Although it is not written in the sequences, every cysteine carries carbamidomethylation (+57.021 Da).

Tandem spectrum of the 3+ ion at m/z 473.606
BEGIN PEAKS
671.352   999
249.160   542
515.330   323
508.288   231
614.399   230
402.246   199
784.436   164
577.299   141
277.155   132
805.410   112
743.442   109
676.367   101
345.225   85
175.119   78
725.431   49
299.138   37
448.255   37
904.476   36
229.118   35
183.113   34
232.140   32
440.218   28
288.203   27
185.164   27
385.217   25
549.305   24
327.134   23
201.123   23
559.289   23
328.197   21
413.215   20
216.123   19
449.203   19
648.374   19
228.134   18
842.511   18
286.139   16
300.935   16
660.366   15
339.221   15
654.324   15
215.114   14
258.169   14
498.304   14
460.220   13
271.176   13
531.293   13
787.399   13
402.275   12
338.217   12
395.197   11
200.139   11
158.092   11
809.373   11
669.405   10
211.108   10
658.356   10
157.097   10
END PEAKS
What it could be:
1. KYGVEVEVINLR	likely
2. KYGVEVEVLNLR	long shot
The sequence fits with Ile and with Leu.
Neutral mass: 1417.796 Da
Fragment matches for the first candidate:
mz,ion
158.092,y1-17
175.119,y1
258.169,y4^2
271.176,y2-17
286.139,int. GVE
288.203,y2
385.217,y3-17
402.246,y3
448.255,b4
449.203,int. YGVE
498.304,y4-17
515.330,y4
549.305,a5
559.289,b5-18
577.299,b5
614.399,y5
648.374,a6
658.356,b6-18
676.367,b6
725.431,y6-18
743.442,y6
787.399,b7-18
805.410,b7
842.511,y7
904.476,b8

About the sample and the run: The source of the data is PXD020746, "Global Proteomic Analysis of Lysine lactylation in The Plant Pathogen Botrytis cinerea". Recorded for this sample: organism: Botrytis cinerea; strain: B05.10; material: mycelium; genotype: wild type; medium: YEPD; extract: anti-lactyllysine enriched tryptic peptides. Proteins were subjected to digestion with trypsin. MS/MS on Q Exactive HF, fragmentation by HCD.